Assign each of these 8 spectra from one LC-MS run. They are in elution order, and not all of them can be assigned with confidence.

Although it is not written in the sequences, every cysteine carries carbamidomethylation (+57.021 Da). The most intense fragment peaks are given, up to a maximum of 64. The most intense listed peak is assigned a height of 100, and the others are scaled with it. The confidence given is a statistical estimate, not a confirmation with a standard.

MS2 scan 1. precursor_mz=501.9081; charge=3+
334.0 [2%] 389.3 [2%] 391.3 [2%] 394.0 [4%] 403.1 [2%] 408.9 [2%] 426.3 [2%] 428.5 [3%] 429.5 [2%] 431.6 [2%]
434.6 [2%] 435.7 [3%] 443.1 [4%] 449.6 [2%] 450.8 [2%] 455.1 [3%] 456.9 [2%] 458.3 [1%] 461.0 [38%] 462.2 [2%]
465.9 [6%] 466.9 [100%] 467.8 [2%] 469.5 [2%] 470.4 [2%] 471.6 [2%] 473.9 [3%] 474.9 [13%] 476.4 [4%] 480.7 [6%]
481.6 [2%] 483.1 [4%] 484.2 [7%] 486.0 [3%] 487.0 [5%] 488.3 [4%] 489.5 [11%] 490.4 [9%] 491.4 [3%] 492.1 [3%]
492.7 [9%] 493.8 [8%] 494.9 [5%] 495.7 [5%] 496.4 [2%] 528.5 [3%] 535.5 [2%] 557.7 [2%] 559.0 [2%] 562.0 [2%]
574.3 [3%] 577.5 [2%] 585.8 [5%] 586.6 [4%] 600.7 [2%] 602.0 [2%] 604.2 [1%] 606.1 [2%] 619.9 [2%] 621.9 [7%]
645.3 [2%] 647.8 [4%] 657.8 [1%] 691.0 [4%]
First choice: none found

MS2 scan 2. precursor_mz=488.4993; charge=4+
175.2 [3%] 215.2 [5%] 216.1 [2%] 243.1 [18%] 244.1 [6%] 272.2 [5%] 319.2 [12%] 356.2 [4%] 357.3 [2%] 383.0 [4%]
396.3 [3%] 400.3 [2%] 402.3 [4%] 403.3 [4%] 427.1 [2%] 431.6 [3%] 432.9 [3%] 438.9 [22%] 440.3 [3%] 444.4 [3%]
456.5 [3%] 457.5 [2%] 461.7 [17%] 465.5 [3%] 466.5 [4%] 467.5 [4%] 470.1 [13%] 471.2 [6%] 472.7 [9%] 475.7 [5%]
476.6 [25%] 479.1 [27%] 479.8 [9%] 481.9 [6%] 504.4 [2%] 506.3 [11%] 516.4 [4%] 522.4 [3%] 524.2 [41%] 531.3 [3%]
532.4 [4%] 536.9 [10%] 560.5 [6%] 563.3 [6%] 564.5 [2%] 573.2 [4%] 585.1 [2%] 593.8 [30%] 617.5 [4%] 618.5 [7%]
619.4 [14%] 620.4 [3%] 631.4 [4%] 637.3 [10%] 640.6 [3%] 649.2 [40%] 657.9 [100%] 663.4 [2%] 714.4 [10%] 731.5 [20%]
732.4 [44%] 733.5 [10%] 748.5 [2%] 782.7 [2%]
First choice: HADSLIQNQHYQEVIR (prob. 0.99)
Peaks accounted for: y1 at 175.2, b6^2 at 319.2, y10^3 at 438.9, y7^2 at 472.7, y11^3 at 476.6, b5-H2O at 506.3, y4 at 516.4, b5 at 524.2, y8^2 at 536.9, y9^2 at 593.8, b6-H2O at 619.4, b6-H2O isotope at 620.4, b6 at 637.3, y10^2 at 657.9, y11^2 at 714.4

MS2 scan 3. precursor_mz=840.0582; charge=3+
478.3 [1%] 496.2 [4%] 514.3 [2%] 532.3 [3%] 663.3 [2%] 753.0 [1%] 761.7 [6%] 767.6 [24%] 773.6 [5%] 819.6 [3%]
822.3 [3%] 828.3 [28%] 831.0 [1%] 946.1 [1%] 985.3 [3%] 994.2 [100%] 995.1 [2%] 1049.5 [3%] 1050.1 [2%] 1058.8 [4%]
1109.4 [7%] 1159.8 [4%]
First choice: LSTTEPSDDDTISLHSQVSESNR (prob. 0.90)
Peaks accounted for: b5 at 532.3, y21-H2O^3 or y21-NH3^3 at 767.6, y21^3 at 773.6, y18^2 at 994.2, y19-H2O^2 at 1049.5, y19^2 at 1058.8, y20^2 at 1109.4, y21^2 at 1159.8

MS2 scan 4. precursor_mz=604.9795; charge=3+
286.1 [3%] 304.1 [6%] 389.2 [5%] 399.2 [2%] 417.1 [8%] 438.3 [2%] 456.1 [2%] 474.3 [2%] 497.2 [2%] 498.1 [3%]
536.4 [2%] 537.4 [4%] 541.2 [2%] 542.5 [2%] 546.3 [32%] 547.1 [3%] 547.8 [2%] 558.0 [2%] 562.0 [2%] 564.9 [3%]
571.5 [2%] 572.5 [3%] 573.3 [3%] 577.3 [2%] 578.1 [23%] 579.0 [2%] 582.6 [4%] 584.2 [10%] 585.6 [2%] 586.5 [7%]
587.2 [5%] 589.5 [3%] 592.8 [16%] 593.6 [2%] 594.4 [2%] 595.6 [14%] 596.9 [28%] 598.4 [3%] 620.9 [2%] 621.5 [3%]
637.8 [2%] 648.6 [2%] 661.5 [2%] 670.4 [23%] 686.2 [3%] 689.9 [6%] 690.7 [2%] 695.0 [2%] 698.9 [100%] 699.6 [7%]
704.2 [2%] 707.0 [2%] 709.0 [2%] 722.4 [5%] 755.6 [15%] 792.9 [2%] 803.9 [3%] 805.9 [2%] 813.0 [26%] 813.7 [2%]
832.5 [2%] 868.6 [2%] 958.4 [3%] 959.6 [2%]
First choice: STDIGFTPPSSPPTRPR (prob. 0.90)
Peaks accounted for: b3-H2O at 286.1, b3 at 304.1, b4 at 417.1, b5 at 474.3, y11^2 at 596.9, y12^2 at 670.4, y13^2 at 698.9, b7 at 722.4, y14^2 at 755.6, y15^2 at 813.0

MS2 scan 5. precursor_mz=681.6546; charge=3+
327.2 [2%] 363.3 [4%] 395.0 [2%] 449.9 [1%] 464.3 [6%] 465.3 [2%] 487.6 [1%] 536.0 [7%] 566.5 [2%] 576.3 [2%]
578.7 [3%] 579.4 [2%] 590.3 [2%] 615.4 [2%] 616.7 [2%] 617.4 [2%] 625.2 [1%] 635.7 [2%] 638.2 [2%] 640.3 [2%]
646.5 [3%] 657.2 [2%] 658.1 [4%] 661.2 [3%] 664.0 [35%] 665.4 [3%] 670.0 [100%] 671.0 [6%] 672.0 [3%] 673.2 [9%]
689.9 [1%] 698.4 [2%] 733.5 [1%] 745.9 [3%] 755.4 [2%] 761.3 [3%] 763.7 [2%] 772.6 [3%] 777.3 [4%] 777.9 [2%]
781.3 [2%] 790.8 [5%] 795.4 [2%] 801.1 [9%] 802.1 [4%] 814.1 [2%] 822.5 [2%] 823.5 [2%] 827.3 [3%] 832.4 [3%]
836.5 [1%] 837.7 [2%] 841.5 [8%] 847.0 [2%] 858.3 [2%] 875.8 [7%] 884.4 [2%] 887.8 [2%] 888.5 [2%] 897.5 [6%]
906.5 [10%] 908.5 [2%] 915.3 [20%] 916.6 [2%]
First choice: TLTSSGQVISGDACMATSTR (prob. 0.90)
Peaks accounted for: y3 at 363.3, y4 at 464.3, y4 isotope at 465.3, y8 at 897.5, y18^2 at 915.3

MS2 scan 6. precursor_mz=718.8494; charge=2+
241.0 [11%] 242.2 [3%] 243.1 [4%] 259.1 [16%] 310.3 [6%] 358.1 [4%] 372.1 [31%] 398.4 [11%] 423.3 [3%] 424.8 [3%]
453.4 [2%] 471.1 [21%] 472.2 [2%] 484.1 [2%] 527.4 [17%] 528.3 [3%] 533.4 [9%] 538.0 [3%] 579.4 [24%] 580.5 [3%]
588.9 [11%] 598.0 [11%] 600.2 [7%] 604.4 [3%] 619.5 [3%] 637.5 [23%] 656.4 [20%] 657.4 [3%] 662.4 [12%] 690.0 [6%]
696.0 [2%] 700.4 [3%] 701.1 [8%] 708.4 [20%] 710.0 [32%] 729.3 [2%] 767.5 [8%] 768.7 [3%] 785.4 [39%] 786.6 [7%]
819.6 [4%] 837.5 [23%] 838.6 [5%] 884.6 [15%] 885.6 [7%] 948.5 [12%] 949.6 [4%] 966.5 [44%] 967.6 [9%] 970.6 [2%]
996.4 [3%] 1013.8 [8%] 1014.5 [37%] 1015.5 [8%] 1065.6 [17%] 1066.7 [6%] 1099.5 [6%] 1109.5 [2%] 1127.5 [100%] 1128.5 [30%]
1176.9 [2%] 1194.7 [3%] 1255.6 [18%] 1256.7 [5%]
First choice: no confident match

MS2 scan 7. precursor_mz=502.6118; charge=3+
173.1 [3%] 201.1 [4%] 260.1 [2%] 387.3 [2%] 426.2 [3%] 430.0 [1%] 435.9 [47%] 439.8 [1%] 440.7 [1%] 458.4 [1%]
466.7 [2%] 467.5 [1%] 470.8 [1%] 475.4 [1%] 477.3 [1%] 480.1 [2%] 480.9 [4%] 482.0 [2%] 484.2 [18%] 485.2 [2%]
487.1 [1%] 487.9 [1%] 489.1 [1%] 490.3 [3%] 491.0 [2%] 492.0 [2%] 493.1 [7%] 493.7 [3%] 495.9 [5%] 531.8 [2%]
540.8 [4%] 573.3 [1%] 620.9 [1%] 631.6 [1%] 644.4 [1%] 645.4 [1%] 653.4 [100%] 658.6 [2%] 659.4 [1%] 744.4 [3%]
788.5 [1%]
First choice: TVPQFHGLTVPGPR (prob. 0.90)
Peaks accounted for: a2 at 173.1, b2 at 201.1, y12^3 at 435.9, y12^2 at 653.4

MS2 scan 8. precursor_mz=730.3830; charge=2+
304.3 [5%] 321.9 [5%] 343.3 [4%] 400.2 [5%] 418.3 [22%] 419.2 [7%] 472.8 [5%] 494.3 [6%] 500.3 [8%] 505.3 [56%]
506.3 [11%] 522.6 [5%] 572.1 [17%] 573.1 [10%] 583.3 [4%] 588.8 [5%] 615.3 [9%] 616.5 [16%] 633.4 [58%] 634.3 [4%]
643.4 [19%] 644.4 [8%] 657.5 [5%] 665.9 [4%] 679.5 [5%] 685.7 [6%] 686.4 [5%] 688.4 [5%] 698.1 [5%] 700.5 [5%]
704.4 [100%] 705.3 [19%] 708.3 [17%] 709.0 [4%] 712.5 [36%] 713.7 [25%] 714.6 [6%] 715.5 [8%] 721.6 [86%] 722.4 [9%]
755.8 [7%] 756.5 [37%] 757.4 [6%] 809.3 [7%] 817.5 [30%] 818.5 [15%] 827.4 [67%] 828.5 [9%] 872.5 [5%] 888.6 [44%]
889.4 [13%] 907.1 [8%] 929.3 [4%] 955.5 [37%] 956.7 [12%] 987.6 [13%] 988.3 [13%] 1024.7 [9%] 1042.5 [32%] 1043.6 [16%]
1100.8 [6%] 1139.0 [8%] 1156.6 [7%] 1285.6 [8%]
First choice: LDMLVALAQSNER (prob. 0.99)
Peaks accounted for: y2 at 304.3, y3-H2O at 400.2, y3 at 418.3, y3 isotope at 419.2, y9^2 at 494.3, y4 at 505.3, y4 isotope at 506.3, y5-H2O at 615.3, y11^2 at 616.5, y5 at 633.4, y5 isotope at 634.3, b6 at 643.4, b6 isotope at 644.4, y6-H2O at 686.4, y6 at 704.4, y6 isotope at 705.3, parent-H2O^2 at 721.6, b7 at 756.5, b7 isotope at 757.4, y7 at 817.5, y7 isotope at 818.5, b8 at 827.4, b8 isotope at 828.5, y8 at 888.6, y8 isotope at 889.4, b9 at 955.5, y9 at 987.6, b10 at 1042.5, b10 isotope at 1043.6, b11 at 1156.6, b12 at 1285.6

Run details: The study's record names Mus musculus and Rattus norvegicus. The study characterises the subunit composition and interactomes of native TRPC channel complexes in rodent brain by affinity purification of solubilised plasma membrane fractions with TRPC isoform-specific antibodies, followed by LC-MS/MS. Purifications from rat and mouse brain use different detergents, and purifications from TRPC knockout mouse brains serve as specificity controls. The sample: material: brain plasma membrane-enriched fraction; extract: solubilised in ComplexioLyte CL-91. Proteins were subjected to digestion with trypsin. MS2 resolution: low (0.5 m/z tolerance).